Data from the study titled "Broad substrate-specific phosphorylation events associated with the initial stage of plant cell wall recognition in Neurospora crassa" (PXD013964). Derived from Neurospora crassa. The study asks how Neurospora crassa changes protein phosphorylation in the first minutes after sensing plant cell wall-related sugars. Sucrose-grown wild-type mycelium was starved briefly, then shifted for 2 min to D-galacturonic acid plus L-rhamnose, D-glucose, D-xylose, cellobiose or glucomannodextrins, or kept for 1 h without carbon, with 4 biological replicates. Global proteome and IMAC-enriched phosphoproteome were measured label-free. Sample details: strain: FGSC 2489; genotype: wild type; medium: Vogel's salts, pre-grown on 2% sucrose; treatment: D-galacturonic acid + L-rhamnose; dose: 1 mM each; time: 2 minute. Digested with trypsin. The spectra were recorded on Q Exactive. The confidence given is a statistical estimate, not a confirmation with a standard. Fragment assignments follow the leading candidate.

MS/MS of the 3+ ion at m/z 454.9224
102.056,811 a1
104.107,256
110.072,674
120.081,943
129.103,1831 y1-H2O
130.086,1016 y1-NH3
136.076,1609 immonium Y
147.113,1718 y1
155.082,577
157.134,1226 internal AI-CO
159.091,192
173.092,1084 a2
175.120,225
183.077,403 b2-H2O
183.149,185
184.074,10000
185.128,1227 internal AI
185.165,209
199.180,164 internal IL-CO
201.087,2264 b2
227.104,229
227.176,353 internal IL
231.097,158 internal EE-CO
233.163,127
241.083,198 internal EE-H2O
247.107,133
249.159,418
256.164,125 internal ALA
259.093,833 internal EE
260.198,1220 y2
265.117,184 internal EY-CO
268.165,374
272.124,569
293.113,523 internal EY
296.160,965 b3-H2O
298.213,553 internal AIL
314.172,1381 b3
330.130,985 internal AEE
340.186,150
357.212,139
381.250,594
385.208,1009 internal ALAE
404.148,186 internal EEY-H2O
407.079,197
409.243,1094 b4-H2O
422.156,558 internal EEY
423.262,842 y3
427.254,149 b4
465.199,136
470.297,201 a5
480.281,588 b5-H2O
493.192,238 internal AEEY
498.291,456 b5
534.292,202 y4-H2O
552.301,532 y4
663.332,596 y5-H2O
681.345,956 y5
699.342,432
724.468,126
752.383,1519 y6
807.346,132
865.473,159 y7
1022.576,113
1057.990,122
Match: EAILALAEEYLK, probability 0.99
Mods: none
Intensity explained: 64%
Backbone bonds with an ion: 10 of 11
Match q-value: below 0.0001
From protein: NMDA receptor-regulated protein 1 (NCU07936, Q7S9Y2)
Taxon: Neurospora crassa
Neutral mass: 1361.745 Da
Stretches of unproven order: E1-A2